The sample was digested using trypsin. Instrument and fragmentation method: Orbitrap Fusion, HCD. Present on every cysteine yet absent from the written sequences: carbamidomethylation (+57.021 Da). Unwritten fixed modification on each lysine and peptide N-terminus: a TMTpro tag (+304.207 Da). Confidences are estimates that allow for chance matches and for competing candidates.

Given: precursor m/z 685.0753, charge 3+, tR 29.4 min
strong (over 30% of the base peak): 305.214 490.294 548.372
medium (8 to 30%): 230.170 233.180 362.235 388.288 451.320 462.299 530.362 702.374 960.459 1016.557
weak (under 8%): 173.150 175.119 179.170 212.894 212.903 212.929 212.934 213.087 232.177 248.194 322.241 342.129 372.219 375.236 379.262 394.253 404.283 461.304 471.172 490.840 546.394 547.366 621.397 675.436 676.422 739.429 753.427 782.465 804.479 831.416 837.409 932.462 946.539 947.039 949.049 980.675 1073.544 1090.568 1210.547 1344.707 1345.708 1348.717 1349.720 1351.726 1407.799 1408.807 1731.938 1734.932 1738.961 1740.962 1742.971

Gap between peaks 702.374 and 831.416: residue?
The gap is 129.042, which matches glutamate (E), residue mass 129.043.

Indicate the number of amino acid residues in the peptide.
10 residues long.

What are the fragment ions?
y1 451.320
y2 548.372
y3 980.675
y3^2+ 490.840
y6^2+ 676.422
y8^2+ 782.465
b1 362.235
b2 490.294
b4 702.374
b5 831.416
b6 960.459
b7 1073.544
b8^2+ 753.427
y2-H2O 530.362
a2 462.299
a6 932.462
PD internal 213.087
PDE internal 342.129
PDEE internal 471.172
LK internal 546.394
ELK internal 675.436
EELK internal 804.479
PDEELK internal 1016.557
cleaved tag 305.214

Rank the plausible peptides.
1. GQPDEELKPK: high, 99%